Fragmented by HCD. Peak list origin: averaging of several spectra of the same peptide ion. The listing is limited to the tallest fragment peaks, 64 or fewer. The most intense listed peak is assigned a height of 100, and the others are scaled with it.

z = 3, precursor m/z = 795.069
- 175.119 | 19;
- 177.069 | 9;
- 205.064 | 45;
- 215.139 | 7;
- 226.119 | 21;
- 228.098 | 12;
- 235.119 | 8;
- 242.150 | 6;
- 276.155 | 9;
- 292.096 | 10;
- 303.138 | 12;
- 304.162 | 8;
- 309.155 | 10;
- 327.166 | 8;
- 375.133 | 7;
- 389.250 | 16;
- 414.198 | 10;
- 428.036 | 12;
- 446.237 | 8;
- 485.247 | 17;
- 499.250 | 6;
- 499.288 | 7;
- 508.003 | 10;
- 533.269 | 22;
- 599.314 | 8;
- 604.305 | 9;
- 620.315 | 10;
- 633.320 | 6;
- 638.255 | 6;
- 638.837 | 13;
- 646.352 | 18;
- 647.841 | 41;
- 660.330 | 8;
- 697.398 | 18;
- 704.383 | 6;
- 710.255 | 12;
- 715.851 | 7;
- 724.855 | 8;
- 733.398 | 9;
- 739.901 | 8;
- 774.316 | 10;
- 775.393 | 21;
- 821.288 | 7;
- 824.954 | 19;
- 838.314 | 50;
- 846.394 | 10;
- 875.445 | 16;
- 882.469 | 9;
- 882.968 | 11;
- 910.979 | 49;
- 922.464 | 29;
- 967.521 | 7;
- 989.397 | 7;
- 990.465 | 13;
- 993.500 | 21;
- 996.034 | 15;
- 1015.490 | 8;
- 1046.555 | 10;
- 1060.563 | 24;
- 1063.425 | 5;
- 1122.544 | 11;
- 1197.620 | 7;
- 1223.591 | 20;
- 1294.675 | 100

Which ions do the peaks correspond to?
- y1, 175.119
- a2, 177.069
- b2, 205.064
- int(TL), 215.139
- b3-CH4SO, 228.098
- int(PH), 235.119
- int(GIA), 242.150
- b3, 292.096
- b4-H2O, 375.133
- y3, 389.250
- b6-CH4SO, 499.250
- y10++, 599.314
- y5, 633.320
- y11-H2O++, 638.837
- y11++, 647.841
- y12++, 704.383
- y13++, 739.901
- y15++, 824.954
- y7, 875.445
- y16++, 882.469
- y16++ M+1, 882.968
- y17++, 910.979
- y18++, 967.521
- y19++, 996.034
- y20++, 1046.555
- y9, 1060.563
- y10, 1197.620
- y11, 1294.675

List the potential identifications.
M[+15.9949]GSTGIGN[+0.9840]GIAIPHGKLEEDTLR (near certain)

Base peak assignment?
At m/z 1294.675: y11, corresponding to the last 11 residues (PHGKLEEDTLR), charge 1+.

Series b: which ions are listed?
b2 and b3.